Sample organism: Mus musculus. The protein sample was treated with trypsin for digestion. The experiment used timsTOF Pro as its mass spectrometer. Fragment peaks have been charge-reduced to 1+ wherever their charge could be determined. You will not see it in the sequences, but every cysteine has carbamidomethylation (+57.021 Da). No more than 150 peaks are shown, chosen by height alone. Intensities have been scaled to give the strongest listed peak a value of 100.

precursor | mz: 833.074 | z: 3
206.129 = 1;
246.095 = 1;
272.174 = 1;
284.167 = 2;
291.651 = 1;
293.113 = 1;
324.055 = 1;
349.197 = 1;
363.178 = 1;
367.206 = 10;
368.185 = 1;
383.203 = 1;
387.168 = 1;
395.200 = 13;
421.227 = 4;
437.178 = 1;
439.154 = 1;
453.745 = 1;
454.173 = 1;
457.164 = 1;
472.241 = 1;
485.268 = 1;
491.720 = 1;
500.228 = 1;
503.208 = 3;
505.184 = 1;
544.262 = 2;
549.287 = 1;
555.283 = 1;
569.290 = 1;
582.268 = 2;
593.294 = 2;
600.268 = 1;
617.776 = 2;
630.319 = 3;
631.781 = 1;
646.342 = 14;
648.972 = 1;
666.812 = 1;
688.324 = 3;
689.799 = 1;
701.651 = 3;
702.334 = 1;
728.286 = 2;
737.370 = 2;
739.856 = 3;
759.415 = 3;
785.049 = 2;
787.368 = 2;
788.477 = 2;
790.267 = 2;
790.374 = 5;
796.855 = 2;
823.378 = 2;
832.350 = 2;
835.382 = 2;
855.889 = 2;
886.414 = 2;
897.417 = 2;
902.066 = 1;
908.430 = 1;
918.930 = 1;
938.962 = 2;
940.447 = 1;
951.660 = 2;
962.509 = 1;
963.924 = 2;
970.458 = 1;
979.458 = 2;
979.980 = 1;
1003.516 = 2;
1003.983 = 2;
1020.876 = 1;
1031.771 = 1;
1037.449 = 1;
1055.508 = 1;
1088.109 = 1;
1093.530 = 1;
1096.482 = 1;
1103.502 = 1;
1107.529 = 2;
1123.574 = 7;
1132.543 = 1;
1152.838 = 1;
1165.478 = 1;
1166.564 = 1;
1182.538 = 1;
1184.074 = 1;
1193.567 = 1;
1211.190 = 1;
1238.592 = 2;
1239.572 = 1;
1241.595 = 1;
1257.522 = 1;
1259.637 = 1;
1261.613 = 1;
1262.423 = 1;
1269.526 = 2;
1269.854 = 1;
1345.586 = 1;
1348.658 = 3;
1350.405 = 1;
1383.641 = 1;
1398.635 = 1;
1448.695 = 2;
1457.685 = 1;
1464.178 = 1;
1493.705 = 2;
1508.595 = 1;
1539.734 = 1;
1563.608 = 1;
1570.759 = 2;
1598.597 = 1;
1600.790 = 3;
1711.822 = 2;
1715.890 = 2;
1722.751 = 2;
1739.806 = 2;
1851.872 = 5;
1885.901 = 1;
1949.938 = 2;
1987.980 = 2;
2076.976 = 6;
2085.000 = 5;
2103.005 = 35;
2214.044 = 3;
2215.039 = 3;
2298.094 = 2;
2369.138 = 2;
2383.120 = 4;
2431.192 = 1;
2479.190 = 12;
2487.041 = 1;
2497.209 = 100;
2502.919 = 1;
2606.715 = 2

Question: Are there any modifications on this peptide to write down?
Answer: No, none to report.

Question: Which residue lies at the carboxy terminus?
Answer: Lysine, written K.

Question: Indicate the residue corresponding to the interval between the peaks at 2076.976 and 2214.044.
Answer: For a gap of 137.068, the match is histidine (H), with residue mass 137.059.

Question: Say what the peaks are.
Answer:
m/z 284.17: y2+ +HK
m/z 421.23: y3+ +H
m/z 549.29: y4+ +Q
m/z 646.34: y5+ +P
m/z 759.42: y6+ +I
m/z 453.75: y7++ +F
m/z 1259.64: y10+ +HTD
m/z 630.32: y10++
m/z 1600.79: y14+
m/z 938.96: y16++ +FE
m/z 2103.01: y18+ +PE
m/z 395.20: b4+
m/z 897.42: b8+
m/z 1238.59: b12+
m/z 688.32: b13++ +H
m/z 1851.87: b17+
m/z 2076.98: b19+ +PQ
m/z 2214.04: b20+ +H
m/z 1107.53: b20++
m/z 1003.52: y8-H2O+
m/z 1241.60: y10-H2O+
m/z 1711.82: y15-H2O+
m/z 1987.98: y17-H2O+
m/z 2085.00: y18-H2O+
m/z 787.37: b15-H2O++
m/z 367.21: a4+
m/z 2497.21: precursor+
m/z 363.18: int(PQH)
m/z 2215.04: b20+ isotope

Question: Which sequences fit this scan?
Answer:
#1 LSGHPEFEAGNVHTDFIPQHHK, 99%